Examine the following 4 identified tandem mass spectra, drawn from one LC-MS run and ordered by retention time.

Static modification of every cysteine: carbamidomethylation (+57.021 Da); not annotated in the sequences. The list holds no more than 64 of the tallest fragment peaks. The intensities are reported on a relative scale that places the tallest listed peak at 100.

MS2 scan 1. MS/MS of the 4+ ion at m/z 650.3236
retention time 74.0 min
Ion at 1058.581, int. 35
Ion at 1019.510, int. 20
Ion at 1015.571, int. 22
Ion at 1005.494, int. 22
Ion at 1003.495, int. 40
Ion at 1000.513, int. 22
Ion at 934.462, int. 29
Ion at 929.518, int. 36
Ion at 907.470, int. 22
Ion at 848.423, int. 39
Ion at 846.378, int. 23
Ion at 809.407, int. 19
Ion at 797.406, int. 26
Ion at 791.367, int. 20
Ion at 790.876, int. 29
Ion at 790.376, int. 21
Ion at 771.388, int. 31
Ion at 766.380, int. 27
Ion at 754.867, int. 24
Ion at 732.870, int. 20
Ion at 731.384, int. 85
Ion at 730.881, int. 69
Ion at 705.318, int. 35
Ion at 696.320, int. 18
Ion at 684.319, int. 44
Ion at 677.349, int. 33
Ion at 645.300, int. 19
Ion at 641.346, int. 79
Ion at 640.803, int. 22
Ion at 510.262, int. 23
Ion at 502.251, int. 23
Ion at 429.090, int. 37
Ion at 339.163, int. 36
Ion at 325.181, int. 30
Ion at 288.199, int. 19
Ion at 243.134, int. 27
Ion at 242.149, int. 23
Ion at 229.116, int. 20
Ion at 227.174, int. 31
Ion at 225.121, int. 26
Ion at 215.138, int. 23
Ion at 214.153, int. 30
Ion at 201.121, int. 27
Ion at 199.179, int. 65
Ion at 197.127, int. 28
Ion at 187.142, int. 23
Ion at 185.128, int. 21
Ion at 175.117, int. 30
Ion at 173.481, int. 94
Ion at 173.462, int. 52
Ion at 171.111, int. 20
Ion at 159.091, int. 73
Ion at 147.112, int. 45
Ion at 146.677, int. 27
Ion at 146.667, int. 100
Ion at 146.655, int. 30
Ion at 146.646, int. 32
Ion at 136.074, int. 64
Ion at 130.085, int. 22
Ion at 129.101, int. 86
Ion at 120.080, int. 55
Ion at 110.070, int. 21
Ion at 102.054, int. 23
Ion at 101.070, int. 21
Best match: KHPQSALEQAVESMGAHLSAYTSR
How sure: high, 90%
Backbone bonds with an ion: 10 of 23
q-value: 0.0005
Species: Labeo rohita
Matched peaks:
Ion at 1058.581, int. 35 <?>
Ion at 1019.510, int. 20 <b(9)>
Ion at 1015.571, int. 22 <?>
Ion at 1005.494, int. 22 <y(9)>
Ion at 1003.495, int. 40 <?>
Ion at 1000.513, int. 22 <?>
Ion at 934.462, int. 29 <y(8)>
Ion at 929.518, int. 36 <?>
Ion at 907.470, int. 22 <?>
Ion at 848.423, int. 39 <?>
Ion at 846.378, int. 23 <?>
Ion at 809.407, int. 19 <?>
Ion at 797.406, int. 26 <y(7)>
Ion at 791.367, int. 20 <?>
Ion at 790.876, int. 29 <y(15)^2+ M+1>
Ion at 790.376, int. 21 <y(15)^2+>
Ion at 771.388, int. 31 <?>
Ion at 766.380, int. 27 <?>
Ion at 754.867, int. 24 <y(14)^2+>
Ion at 732.870, int. 20 <?>
Ion at 731.384, int. 85 <?>
Ion at 730.881, int. 69 <?>
Ion at 705.318, int. 35 <y(13)^2+>
Ion at 696.320, int. 18 <y(13)-H2O^2+>
Ion at 684.319, int. 44 <y(6)>
Ion at 677.349, int. 33 <?>
Ion at 645.300, int. 19 <?>
Ion at 641.346, int. 79 <?>
Ion at 640.803, int. 22 <y(12)^2+>
Ion at 510.262, int. 23 <b(9)^2+>
Ion at 502.251, int. 23 <?>
Ion at 429.090, int. 37 <?>
Ion at 339.163, int. 36 <?>
Ion at 325.181, int. 30 <b(6)^2+>
Ion at 288.199, int. 19 <?>
Ion at 243.134, int. 27 <?>
Ion at 242.149, int. 23 <?>
Ion at 229.116, int. 20 <?>
Ion at 227.174, int. 31 <?>
Ion at 225.121, int. 26 <?>
Ion at 215.138, int. 23 <?>
Ion at 214.153, int. 30 <?>
Ion at 201.121, int. 27 <?>
Ion at 199.179, int. 65 <?>
Ion at 197.127, int. 28 <?>
Ion at 187.142, int. 23 <?>
Ion at 185.128, int. 21 <?>
Ion at 175.117, int. 30 <y(1)>
Ion at 173.481, int. 94 <?>
Ion at 173.462, int. 52 <?>
Ion at 171.111, int. 20 <?>
Ion at 159.091, int. 73 <?>
Ion at 147.112, int. 45 <?>
Ion at 146.677, int. 27 <?>
Ion at 146.667, int. 100 <?>
Ion at 146.655, int. 30 <?>
Ion at 146.646, int. 32 <?>
Ion at 136.074, int. 64 <imm(Y)>
Ion at 130.085, int. 22 <?>
Ion at 129.101, int. 86 <?>
Ion at 120.080, int. 55 <?>
Ion at 110.070, int. 21 <imm(H)>
Ion at 102.054, int. 23 <imm(E)>
Ion at 101.070, int. 21 <imm(Q)>

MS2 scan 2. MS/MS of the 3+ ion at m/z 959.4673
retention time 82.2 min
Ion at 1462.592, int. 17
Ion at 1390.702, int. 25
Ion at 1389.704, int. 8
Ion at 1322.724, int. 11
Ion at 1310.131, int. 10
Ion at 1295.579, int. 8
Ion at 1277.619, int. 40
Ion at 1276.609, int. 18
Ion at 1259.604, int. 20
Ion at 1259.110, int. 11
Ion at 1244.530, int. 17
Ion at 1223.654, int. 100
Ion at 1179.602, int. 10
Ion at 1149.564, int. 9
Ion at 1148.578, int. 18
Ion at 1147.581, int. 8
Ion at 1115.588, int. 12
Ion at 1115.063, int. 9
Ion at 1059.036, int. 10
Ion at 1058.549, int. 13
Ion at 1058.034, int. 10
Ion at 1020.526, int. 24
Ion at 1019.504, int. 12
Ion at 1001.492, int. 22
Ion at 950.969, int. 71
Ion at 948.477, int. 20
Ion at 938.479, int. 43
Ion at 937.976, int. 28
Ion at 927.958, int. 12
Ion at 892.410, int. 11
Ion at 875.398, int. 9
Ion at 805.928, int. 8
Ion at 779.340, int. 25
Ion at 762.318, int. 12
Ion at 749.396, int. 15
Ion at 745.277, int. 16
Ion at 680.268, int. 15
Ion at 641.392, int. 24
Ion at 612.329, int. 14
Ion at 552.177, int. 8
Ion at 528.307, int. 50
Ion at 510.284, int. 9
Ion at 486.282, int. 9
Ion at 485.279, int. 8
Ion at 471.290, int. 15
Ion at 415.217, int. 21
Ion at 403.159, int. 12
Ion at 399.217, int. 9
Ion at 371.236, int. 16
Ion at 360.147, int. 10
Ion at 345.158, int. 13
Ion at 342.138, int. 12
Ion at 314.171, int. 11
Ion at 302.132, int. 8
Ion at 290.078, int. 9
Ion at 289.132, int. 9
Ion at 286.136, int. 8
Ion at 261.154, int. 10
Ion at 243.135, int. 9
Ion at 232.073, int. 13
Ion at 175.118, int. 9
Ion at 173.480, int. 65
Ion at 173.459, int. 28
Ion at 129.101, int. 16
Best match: GSNTCELIFEDCKVPEENILGPLNK
How sure: high, 90%
Backbone bonds with an ion: 11 of 24
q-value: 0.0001
Matched peaks:
Ion at 1462.592, int. 17 <?>
Ion at 1390.702, int. 25 <?>
Ion at 1389.704, int. 8 <?>
Ion at 1322.724, int. 11 <y(12)>
Ion at 1310.131, int. 10 <?>
Ion at 1295.579, int. 8 <?>
Ion at 1277.619, int. 40 <?>
Ion at 1276.609, int. 18 <?>
Ion at 1259.604, int. 20 <y(21)^2+ M+1>
Ion at 1259.110, int. 11 <y(21)^2+>
Ion at 1244.530, int. 17 <?>
Ion at 1223.654, int. 100 <y(11)>
Ion at 1179.602, int. 10 <?>
Ion at 1149.564, int. 9 <?>
Ion at 1148.578, int. 18 <?>
Ion at 1147.581, int. 8 <?>
Ion at 1115.588, int. 12 <?>
Ion at 1115.063, int. 9 <?>
Ion at 1059.036, int. 10 <?>
Ion at 1058.549, int. 13 <?>
Ion at 1058.034, int. 10 <y(18)^2+>
Ion at 1020.526, int. 24 <?>
Ion at 1019.504, int. 12 <?>
Ion at 1001.492, int. 22 <y(17)^2+>
Ion at 950.969, int. 71 <?>
Ion at 948.477, int. 20 <?>
Ion at 938.479, int. 43 <?>
Ion at 937.976, int. 28 <?>
Ion at 927.958, int. 12 <y(16)^2+>
Ion at 892.410, int. 11 <?>
Ion at 875.398, int. 9 <?>
Ion at 805.928, int. 8 <y(14)^2+>
Ion at 779.340, int. 25 <?>
Ion at 762.318, int. 12 <?>
Ion at 749.396, int. 15 <?>
Ion at 745.277, int. 16 <b(7)-NH3>
Ion at 680.268, int. 15 <?>
Ion at 641.392, int. 24 <y(6)>
Ion at 612.329, int. 14 <y(11)^2+>
Ion at 552.177, int. 8 <?>
Ion at 528.307, int. 50 <y(5)>
Ion at 510.284, int. 9 <?>
Ion at 486.282, int. 9 <?>
Ion at 485.279, int. 8 <?>
Ion at 471.290, int. 15 <y(4)>
Ion at 415.217, int. 21 <?>
Ion at 403.159, int. 12 <CEL internal>
Ion at 399.217, int. 9 <?>
Ion at 371.236, int. 16 <?>
Ion at 360.147, int. 10 <b(4)>
Ion at 345.158, int. 13 <?>
Ion at 342.138, int. 12 <b(4)-H2O>
Ion at 314.171, int. 11 <?>
Ion at 302.132, int. 8 <?>
Ion at 290.078, int. 9 <?>
Ion at 289.132, int. 9 <?>
Ion at 286.136, int. 8 <?>
Ion at 261.154, int. 10 <y(2)>
Ion at 243.135, int. 9 <?>
Ion at 232.073, int. 13 <?>
Ion at 175.118, int. 9 <?>
Ion at 173.480, int. 65 <?>
Ion at 173.459, int. 28 <?>
Ion at 129.101, int. 16 <y(1)-H2O>

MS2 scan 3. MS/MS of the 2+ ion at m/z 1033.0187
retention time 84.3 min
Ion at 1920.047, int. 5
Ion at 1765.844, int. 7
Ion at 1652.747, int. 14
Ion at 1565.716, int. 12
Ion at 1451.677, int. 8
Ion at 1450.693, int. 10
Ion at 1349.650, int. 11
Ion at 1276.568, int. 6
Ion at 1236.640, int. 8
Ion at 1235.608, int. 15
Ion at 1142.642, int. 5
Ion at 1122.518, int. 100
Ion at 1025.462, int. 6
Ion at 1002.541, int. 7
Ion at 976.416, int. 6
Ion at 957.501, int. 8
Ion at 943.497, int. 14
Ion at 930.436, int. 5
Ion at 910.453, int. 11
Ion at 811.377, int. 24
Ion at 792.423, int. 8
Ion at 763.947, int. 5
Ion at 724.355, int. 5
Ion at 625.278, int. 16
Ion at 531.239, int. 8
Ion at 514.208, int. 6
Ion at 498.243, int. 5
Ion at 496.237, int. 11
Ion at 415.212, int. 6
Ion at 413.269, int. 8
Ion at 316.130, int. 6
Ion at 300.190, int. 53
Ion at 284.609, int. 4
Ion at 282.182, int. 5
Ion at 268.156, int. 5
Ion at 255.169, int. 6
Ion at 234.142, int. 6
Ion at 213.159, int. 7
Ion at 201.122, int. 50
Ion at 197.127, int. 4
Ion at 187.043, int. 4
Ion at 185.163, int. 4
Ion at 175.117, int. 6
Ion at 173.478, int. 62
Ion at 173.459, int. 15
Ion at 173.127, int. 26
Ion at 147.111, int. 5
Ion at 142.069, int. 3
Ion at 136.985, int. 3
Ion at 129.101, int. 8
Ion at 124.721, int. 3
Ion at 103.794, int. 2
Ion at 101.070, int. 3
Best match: TVVLSDTNLPDVSVEDFSK
How sure: very high, 99%
Backbone bonds with an ion: 16 of 18
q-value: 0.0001
Matched peaks:
Ion at 1920.047, int. 5 <?>
Ion at 1765.844, int. 7 <y(16)>
Ion at 1652.747, int. 14 <y(15)>
Ion at 1565.716, int. 12 <y(14)>
Ion at 1451.677, int. 8 <?>
Ion at 1450.693, int. 10 <y(13)>
Ion at 1349.650, int. 11 <y(12)>
Ion at 1276.568, int. 6 <?>
Ion at 1236.640, int. 8 <b(12)-H2O>
Ion at 1235.608, int. 15 <y(11)>
Ion at 1142.642, int. 5 <?>
Ion at 1122.518, int. 100 <y(10)>
Ion at 1025.462, int. 6 <y(9)>
Ion at 1002.541, int. 7 <?>
Ion at 976.416, int. 6 <?>
Ion at 957.501, int. 8 <?>
Ion at 943.497, int. 14 <b(9)>
Ion at 930.436, int. 5 <?>
Ion at 910.453, int. 11 <y(8)>
Ion at 811.377, int. 24 <y(7)>
Ion at 792.423, int. 8 <?>
Ion at 763.947, int. 5 <?>
Ion at 724.355, int. 5 <y(6)>
Ion at 625.278, int. 16 <y(5)>
Ion at 531.239, int. 8 <?>
Ion at 514.208, int. 6 <?>
Ion at 498.243, int. 5 <?>
Ion at 496.237, int. 11 <y(4)>
Ion at 415.212, int. 6 <?>
Ion at 413.269, int. 8 <b(4)>
Ion at 316.130, int. 6 <?>
Ion at 300.190, int. 53 <b(3)>
Ion at 284.609, int. 4 <?>
Ion at 282.182, int. 5 <b(3)-H2O>
Ion at 268.156, int. 5 <?>
Ion at 255.169, int. 6 <?>
Ion at 234.142, int. 6 <y(2)>
Ion at 213.159, int. 7 <VL internal>
Ion at 201.122, int. 50 <b(2)>
Ion at 197.127, int. 4 <?>
Ion at 187.043, int. 4 <?>
Ion at 185.163, int. 4 <VL-CO internal>
Ion at 175.117, int. 6 <?>
Ion at 173.478, int. 62 <?>
Ion at 173.459, int. 15 <?>
Ion at 173.127, int. 26 <a(2)>
Ion at 147.111, int. 5 <y(1)>
Ion at 142.069, int. 3 <?>
Ion at 136.985, int. 3 <?>
Ion at 129.101, int. 8 <y(1)-H2O>
Ion at 124.721, int. 3 <?>
Ion at 103.794, int. 2 <?>
Ion at 101.070, int. 3 <?>

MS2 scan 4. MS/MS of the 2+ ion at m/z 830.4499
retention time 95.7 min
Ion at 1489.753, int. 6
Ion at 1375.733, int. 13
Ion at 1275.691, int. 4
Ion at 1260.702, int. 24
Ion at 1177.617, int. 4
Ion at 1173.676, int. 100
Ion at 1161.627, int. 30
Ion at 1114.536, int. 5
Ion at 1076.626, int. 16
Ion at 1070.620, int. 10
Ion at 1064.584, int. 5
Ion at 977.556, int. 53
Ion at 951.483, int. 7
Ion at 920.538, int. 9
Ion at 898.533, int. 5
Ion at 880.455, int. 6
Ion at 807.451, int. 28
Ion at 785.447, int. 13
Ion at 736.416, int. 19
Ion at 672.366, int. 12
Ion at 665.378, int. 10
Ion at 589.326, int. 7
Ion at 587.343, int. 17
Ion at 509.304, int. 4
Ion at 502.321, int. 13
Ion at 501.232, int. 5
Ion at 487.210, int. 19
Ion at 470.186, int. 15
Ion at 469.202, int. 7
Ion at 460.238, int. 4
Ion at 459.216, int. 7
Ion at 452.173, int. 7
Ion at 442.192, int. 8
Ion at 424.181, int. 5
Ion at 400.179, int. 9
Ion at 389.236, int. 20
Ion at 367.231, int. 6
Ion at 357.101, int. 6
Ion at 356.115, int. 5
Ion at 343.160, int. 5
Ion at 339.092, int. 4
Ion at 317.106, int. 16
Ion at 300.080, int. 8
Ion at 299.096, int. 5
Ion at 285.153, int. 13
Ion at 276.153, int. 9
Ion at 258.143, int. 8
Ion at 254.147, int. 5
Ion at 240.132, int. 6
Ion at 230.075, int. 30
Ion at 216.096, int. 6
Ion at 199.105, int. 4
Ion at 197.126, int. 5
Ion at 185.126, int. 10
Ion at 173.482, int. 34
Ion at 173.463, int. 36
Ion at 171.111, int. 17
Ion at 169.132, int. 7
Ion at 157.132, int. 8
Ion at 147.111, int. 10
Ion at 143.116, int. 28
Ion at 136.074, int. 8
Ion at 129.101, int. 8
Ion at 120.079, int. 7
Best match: GLNDSPVGLAAYILEK
How sure: very high, 99%
Backbone bonds with an ion: 14 of 15
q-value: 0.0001
Matched peaks:
Ion at 1489.753, int. 6 <?>
Ion at 1375.733, int. 13 <y(13)>
Ion at 1275.691, int. 4 <?>
Ion at 1260.702, int. 24 <y(12)>
Ion at 1177.617, int. 4 <?>
Ion at 1173.676, int. 100 <y(11)>
Ion at 1161.627, int. 30 <?>
Ion at 1114.536, int. 5 <?>
Ion at 1076.626, int. 16 <y(10)>
Ion at 1070.620, int. 10 <?>
Ion at 1064.584, int. 5 <?>
Ion at 977.556, int. 53 <y(9)>
Ion at 951.483, int. 7 <?>
Ion at 920.538, int. 9 <y(8)>
Ion at 898.533, int. 5 <?>
Ion at 880.455, int. 6 <?>
Ion at 807.451, int. 28 <y(7)>
Ion at 785.447, int. 13 <?>
Ion at 736.416, int. 19 <y(6)>
Ion at 672.366, int. 12 <?>
Ion at 665.378, int. 10 <y(5)>
Ion at 589.326, int. 7 <?>
Ion at 587.343, int. 17 <y(11)^2+>
Ion at 509.304, int. 4 <PVGLAA internal>
Ion at 502.321, int. 13 <y(4)>
Ion at 501.232, int. 5 <?>
Ion at 487.210, int. 19 <b(5)>
Ion at 470.186, int. 15 <b(5)-NH3>
Ion at 469.202, int. 7 <b(5)-H2O>
Ion at 460.238, int. 4 <?>
Ion at 459.216, int. 7 <a(5)>
Ion at 452.173, int. 7 <?>
Ion at 442.192, int. 8 <?>
Ion at 424.181, int. 5 <?>
Ion at 400.179, int. 9 <b(4)>
Ion at 389.236, int. 20 <y(3)>
Ion at 367.231, int. 6 <PVGL internal>
Ion at 357.101, int. 6 <?>
Ion at 356.115, int. 5 <?>
Ion at 343.160, int. 5 <LND internal>
Ion at 339.092, int. 4 <?>
Ion at 317.106, int. 16 <NDS internal>
Ion at 300.080, int. 8 <?>
Ion at 299.096, int. 5 <NDS-H2O internal>
Ion at 285.153, int. 13 <b(3)>
Ion at 276.153, int. 9 <y(2)>
Ion at 258.143, int. 8 <y(2)-H2O>
Ion at 254.147, int. 5 <PVG internal>
Ion at 240.132, int. 6 <?>
Ion at 230.075, int. 30 <ND internal>
Ion at 216.096, int. 6 <?>
Ion at 199.105, int. 4 <?>
Ion at 197.126, int. 5 <PV internal>
Ion at 185.126, int. 10 <LA internal>
Ion at 173.482, int. 34 <?>
Ion at 173.463, int. 36 <?>
Ion at 171.111, int. 17 <b(2)>
Ion at 169.132, int. 7 <PV-CO internal>
Ion at 157.132, int. 8 <LA-CO internal>
Ion at 147.111, int. 10 <y(1)>
Ion at 143.116, int. 28 <a(2)>
Ion at 136.074, int. 8 <imm(Y)>
Ion at 129.101, int. 8 <y(1)-H2O>
Ion at 120.079, int. 7 <?>

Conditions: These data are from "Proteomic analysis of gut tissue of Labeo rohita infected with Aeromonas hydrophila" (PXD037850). This sample is of Labeo rohita origin. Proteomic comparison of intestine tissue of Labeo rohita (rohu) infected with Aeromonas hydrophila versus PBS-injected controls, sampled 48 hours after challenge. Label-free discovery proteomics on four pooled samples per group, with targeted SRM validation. Sample conditions: material: intestine tissue; treatment: vehicle (PBS injection); time: 48 hours post infection. The protein sample was treated with trypsin for digestion. Note that the data were acquired on Orbitrap Fusion with HCD fragmentation.